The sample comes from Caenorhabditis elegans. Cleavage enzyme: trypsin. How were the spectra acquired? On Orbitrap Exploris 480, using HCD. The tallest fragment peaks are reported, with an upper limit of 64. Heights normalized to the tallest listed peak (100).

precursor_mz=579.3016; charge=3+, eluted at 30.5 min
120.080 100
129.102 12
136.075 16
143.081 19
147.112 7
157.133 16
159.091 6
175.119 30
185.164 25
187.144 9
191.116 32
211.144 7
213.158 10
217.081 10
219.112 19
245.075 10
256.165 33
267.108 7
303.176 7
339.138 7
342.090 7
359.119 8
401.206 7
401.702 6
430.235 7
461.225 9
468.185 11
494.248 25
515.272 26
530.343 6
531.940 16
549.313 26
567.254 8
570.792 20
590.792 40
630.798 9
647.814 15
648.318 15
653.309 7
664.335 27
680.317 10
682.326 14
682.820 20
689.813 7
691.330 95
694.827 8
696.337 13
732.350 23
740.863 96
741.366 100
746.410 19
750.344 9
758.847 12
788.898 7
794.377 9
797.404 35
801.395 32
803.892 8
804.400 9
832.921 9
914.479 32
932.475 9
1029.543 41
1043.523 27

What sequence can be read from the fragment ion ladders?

Since the precursor at m/z 579.3016 has charge 3+, its neutral mass is 1734.883 Da.

y ions in order from the C-terminus, measured from water plus a proton (19.018):
y1 175.119: +156.101 = R
y2 303.176: +128.057 = Q
y4 549.313: +246.137 = possibly F + V (order not shown)
y5 664.335: +115.022 = D
y6 801.395: +137.060 = H
y7 914.479: +113.084 = L/I
y8 1043.523: +129.044 = E
Going from the last y ion to the whole peptide (MH+): 692.37 = an unassigned stretch

b series, N-terminal end first, starting from the mass of a proton (1.007):
b2 143.081: +142.074 = a mass that would fit A + A
b3 256.165: +113.084 = L/I

Given the precursor mass, the b ion at 256.165 and the y ion at 1043.523 break bonds that are 437.21 apart: an unassigned stretch

The steps fix {142.074}L{437.21}ELHD{246.137}QR, where a mass stands for residues that they leave open. Any L could be I.

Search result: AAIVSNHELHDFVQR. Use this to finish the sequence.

142.074: AA, 142.074 by calculation
437.21: VSNH, 437.202 by calculation
246.137: FV, 246.137 by calculation
Peptide mass: 1734.880 Da (calculated).

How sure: almost certain
Ions assigned: 120.080 F immonium, 143.081 b2, 175.119 y1, 185.164 internal-IV-CO, 213.158 internal-IV, 256.165 b3, 267.108 internal-HE, 303.176 y2, 339.138 internal-SNH, 401.206 y6++, 494.248 y12+++, 531.940 y13+++, 549.313 y4, 590.792 y9++, 647.814 y10++, 648.318 y10++ M+1, 664.335 y5, 682.326 y11-H2O++, 682.820 y11-NH3++, 691.330 y11++, 732.350 y12-NH3++, 740.863 y12++, 741.366 y12++ M+1, 788.898 y13-NH3++, 797.404 y13++, 801.395 y6, 804.400 b8-H2O, 832.921 y14++, 914.479 y7, 1043.523 y8